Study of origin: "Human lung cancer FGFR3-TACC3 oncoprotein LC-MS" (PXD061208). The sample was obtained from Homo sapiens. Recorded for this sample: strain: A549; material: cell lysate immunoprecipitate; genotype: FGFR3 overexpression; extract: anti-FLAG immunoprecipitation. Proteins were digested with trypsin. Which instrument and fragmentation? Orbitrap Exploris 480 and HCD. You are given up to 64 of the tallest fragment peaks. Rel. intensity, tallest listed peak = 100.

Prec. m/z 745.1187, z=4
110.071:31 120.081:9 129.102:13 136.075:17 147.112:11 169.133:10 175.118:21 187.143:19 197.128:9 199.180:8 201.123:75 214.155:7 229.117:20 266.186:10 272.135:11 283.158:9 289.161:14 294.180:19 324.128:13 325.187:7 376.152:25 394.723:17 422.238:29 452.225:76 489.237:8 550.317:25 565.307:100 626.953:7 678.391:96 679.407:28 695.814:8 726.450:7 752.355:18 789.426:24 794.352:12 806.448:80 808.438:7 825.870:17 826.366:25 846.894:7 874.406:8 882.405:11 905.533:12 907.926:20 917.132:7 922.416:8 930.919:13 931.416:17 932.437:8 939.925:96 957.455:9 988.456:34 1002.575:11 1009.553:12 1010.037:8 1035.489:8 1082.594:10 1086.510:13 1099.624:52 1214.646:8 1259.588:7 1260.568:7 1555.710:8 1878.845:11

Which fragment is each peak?
175.118: y1 +R | 289.161: y2 +N | 452.225: y3 +Y | 565.307: y4 +L | 283.158: y4²⁺ | 678.391: y5 +I | 806.448: y6 +Q | 1002.575: y8 +PV | 1099.624: y9 +P | 550.317: y9²⁺ | 1214.646: y10 +D | 917.132: y23³⁺ | 229.117: b2 +DL | 376.152: b3 +M(+15.99) | 489.237: b4 +L | 957.455: b8 | 1555.710: b13 | 846.894: b14²⁺ +H | 882.405: b15²⁺ +A | 1878.845: b16 +D | 939.925: b16²⁺ | 626.953: b16³⁺ | 988.456: b17²⁺ +P | 1086.510: b19²⁺ +PV | 272.135: y2-NH3 | 789.426: y6-NH3 | 1082.594: y9-NH3 | 826.366: b7-H2O | 930.919: b16-H2O²⁺ | 931.416: b16-NH3²⁺ | 201.123: a2 | 169.133: int. PV-CO | 197.128: int. PV | 294.180: int. PPV | 324.128: int. HAD | 325.187: int. PVQ | 422.238: int. PPVQ | 110.071: imm(H) | 136.075: imm(Y)

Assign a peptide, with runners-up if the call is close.
DLM(+15.99)LMSHLQDNIQHADPPVQILYNR - 0.99